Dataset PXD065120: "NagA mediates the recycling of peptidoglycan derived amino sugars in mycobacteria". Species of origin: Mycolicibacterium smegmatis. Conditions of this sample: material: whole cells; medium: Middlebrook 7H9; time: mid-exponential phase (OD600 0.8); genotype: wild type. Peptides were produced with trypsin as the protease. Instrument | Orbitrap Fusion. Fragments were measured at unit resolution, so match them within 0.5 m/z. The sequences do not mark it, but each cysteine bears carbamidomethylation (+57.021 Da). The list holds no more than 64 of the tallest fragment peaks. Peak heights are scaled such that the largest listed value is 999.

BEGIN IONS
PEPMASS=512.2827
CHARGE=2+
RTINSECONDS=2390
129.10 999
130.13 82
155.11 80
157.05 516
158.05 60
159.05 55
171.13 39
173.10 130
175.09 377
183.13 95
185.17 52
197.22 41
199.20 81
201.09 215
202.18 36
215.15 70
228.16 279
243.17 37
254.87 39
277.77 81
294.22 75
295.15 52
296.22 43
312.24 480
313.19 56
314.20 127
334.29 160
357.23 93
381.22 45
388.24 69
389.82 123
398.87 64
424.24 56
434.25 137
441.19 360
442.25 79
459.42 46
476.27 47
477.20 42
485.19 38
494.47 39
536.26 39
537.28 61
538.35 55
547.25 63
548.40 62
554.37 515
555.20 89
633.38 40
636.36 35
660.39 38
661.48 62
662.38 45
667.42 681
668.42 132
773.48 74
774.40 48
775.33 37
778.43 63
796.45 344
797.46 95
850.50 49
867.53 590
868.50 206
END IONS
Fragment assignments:
| m/z | ion |
|---|---|
| 175.09 | y(1) |
| 312.24 | y(2) |
| 441.19 | y(3) |
| 554.37 | y(4) |
| 277.77 | y(4)^2+ |
| 667.42 | y(5) |
| 334.29 | y(5)^2+ |
| 796.45 | y(6) |
| 867.53 | y(7) |
| 434.25 | y(7)^2+ |
| 157.05 | b(2) |
| 228.16 | b(3) |
| 357.23 | b(4) |
| 294.22 | y(2)-H2O |
| 424.24 | y(3)-NH3 |
| 536.26 | y(4)-H2O |
| 537.28 | y(4)-NH3 |
| 778.43 | y(6)-H2O |
| 389.82 | y(6)-H2O^2+ |
| 850.50 | y(7)-NH3 |
| 129.10 | a(2) |
| 555.20 | y(4) 13C |
| 668.42 | y(5) 13C |
| 797.46 | y(6) 13C |
| 868.50 | y(7) 13C |
Peptide matches: {"GVAELLEHR": "very strong"}
Calculated monoisotopic mass: 1022.5509 Da | Bonds covered: 7 of 8 | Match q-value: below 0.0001 | Taxon: Mycolicibacterium smegmatis | Stretches of unproven order: G1-V2